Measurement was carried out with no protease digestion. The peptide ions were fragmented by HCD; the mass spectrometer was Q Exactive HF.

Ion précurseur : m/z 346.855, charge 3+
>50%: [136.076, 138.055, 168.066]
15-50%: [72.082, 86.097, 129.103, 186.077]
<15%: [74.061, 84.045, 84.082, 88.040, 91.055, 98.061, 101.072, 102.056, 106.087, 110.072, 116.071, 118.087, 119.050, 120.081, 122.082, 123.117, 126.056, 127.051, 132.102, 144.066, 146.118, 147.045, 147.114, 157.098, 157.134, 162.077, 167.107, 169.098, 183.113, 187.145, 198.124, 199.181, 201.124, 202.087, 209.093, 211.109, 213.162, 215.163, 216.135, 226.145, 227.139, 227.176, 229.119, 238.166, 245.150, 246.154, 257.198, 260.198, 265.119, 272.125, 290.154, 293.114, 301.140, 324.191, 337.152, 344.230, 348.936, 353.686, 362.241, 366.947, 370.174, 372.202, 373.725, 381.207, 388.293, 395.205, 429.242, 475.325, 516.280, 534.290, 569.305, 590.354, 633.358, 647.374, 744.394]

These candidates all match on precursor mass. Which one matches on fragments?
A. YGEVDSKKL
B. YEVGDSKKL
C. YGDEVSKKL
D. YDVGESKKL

Pick B, YEVGDSKKL. Number of matched b and y ions: 6 for A, 10 for B, 5 for C and 5 for D.

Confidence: 0.99
Fragment annotation: imm V = 72.082; imm E-H2O = 84.045; imm K-NH3 = 84.082; imm L/I = 86.097; imm D = 88.040; imm E = 102.056; y1 = 132.102; imm Y = 136.076; y4^2+ = 238.166; y2 = 260.198; a2 = 265.119; internal-VGD = 272.125; b2 = 293.114; y6^2+ = 324.191; internal-SKK = 344.230; y7^2+ = 373.725; y3 = 388.293; y8-H2O^2+ = 429.242; y4 = 475.325; y5 = 590.354; y6 = 647.374